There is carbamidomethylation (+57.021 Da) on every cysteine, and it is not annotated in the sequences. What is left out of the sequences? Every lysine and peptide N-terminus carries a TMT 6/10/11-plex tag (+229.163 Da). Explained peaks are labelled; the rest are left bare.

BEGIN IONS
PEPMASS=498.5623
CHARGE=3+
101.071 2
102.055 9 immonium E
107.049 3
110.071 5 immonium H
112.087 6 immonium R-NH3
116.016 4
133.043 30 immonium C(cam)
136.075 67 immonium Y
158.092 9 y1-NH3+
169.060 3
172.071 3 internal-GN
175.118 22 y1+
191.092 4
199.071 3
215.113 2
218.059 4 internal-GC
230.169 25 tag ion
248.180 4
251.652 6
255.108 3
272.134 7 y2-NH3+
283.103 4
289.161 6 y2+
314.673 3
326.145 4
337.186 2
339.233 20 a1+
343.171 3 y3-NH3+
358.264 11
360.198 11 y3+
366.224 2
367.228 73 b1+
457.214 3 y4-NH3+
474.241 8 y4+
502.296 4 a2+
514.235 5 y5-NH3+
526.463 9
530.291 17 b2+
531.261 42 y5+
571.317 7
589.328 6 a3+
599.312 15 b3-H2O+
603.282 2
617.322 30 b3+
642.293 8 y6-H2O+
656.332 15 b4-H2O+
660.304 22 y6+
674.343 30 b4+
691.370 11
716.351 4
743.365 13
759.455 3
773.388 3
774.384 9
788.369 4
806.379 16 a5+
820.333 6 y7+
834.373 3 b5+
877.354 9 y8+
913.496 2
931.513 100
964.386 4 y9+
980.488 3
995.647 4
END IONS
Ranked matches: {"HYSGCEGNANR": "99%"}
Modified residues: only the fixed ones | Formula: C57[13C]4H93N20[15N]O21S | Precursor mass error: -2.0 ppm | Explained intensity: 70% | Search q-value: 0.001 | Measured neutral mass: 1492.665 Da | Termini: one end was not made by the enzyme

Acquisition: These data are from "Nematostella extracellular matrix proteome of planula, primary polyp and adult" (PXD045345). Sample: Nematostella vectensis. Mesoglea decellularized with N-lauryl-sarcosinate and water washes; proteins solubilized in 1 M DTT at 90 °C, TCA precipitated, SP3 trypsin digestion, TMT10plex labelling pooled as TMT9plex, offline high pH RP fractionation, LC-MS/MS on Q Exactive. Sample conditions: material: decellularized mesoglea (extracellular matrix). Proteolytic enzyme: trypsin. For these measurements the instrument was Q Exactive.